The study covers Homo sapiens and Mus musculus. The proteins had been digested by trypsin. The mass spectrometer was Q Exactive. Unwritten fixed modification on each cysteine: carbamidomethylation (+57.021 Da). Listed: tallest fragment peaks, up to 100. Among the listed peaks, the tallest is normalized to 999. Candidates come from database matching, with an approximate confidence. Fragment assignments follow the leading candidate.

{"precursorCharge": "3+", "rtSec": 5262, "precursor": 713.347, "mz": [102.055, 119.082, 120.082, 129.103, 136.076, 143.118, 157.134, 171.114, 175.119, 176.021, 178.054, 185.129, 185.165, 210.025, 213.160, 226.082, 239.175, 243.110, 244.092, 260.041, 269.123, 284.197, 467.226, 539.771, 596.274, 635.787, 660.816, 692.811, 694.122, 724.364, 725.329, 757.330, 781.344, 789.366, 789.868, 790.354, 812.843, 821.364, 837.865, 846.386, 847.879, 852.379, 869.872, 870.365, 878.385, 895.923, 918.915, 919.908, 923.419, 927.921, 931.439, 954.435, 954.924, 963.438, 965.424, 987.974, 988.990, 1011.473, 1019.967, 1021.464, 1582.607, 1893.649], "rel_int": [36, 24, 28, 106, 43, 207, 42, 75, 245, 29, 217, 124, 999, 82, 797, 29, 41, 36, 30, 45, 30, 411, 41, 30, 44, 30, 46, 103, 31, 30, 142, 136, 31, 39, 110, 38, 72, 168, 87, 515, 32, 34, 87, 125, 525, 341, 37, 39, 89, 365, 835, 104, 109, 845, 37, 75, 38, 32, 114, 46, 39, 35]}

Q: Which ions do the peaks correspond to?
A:
- 175.119: y1
- 467.226: y3
- 596.274: y4
- 635.787: y9²⁺
- 692.811: y10²⁺
- 757.330: y11²⁺
- 821.364: y12²⁺
- 878.385: y13²⁺
- 927.921: y14²⁺
- 963.438: y15²⁺
- 213.160: b2
- 284.197: b3
- 660.816: y10-CH4SO²⁺
- 789.366: y12-CH4SO²⁺
- 812.843: y12-NH3²⁺
- 846.386: y13-CH4SO²⁺
- 869.872: y13-NH3²⁺
- 895.923: y14-CH4SO²⁺
- 918.915: y14-H2O²⁺
- 931.439: y15-CH4SO²⁺
- 954.435: y15-H2O²⁺
- 954.924: y15-NH3²⁺
- 1011.473: y16-NH3²⁺
- 185.165: a2
- 143.118: AV-CO internal
- 157.134: LA-CO internal
- 171.114: AV internal
- 185.129: LA internal
- 226.082: EN-H2O internal
- 243.110: NQ internal
- 244.092: EN internal
- 102.055: E immonium
- 136.076: Y immonium

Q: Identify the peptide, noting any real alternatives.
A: VLAVNQENERLM[Oxidation]EEYER (0.99)

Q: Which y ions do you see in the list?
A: y1, y3, y4, y9, y10, y11, y12, y13, y14 and y15.

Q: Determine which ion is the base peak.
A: Peak at m/z 185.165, assigned a2: the first 2 residues (VL), charge 1+, minus CO.